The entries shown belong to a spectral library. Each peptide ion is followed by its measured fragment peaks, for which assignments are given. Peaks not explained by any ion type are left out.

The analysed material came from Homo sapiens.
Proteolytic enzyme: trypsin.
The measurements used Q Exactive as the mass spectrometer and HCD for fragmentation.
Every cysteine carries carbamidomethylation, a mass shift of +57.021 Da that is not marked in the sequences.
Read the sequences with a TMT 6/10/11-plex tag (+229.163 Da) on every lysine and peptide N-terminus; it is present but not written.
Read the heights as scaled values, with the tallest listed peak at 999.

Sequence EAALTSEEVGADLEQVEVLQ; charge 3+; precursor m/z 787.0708
147.077	812	y1
187.072	233	internal AD
201.124	196	internal EV-CO
217.082	207	internal SE
228.134	190	internal QV
229.118	404	internal EV
230.170	970	tag ion
240.098	186	internal EQ-H2O
241.082	156	internal EE-H2O
243.134	224	y2-NH3
244.093	175	internal GAD
258.109	155	internal EQ
259.092	198	internal EE
260.161	463	y2
328.114	145	internal SEE-H2O
339.167	264	internal EQV-H2O
343.161	139	internal VGAD
346.125	166	internal SEE
357.177	399	internal EQV
359.213	151	b1
371.193	176	internal LEQ
430.250	316	b2
486.219	171	internal DLEQ
501.287	926	b3
614.372	999	b4
697.409	217	b5-H2O
715.421	778	b5
784.441	475	b6-H2O
802.455	378	b6
903.496	150	a7
913.480	134	b7-H2O
931.495	647	b7
1032.540	138	a8
1060.536	983	b8
1159.604	230	b9
1402.694	170	b12
Probability: 0.99

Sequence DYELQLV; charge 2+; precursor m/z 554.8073
230.170	40	tag ion
231.170	73	y2
242.149	21	internal LQ
345.197	153	b1
480.264	71	a2
508.260	228	b2
609.307	172	a3
619.293	23	b3-H2O
637.302	999	b3
722.390	100	a4
750.386	326	b4
850.450	67	a5
878.444	179	b5
Probability: 0.95

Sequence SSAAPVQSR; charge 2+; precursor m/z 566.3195
158.092	116	y1-NH3
175.119	381	y1
230.170	500	tag ion
289.207	77	a1
317.202	120	b1
325.187	119	internal PVQ
373.182	73	y3-NH3
376.240	62	a2
404.235	89	b2
447.278	70	a3
475.271	278	b3
546.308	999	b4
557.312	80	prec-H2O++
569.302	68	y5-NH3
586.328	257	y5
643.361	89	b5
714.435	180	a6
728.408	84	y7
742.431	315	b6
815.438	197	y8
Probability: 0.99

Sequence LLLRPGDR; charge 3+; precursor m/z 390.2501
158.092	117	y1-NH3
175.119	724	y1
199.181	103	internal LL-CO
222.614	146	y4++
227.175	32	internal LL
230.170	608	tag ion
270.108	120	internal PGD
273.119	38	y2-NH3
290.145	68	y2
292.151	34	y5-NH3++
315.259	194	a1
343.254	598	b1
347.167	172	y3
357.205	35	y6++
363.265	225	b4++
413.748	117	y7++
426.209	114	y4-H2O
427.193	163	y4-NH3
428.344	73	a2
444.220	999	y4
456.338	796	b2
497.817	215	b7++
569.422	185	b3
583.293	95	y5-NH3
696.378	108	y6-NH3
708.497	80	b4-NH3
809.463	81	y7-NH3
Probability: 0.99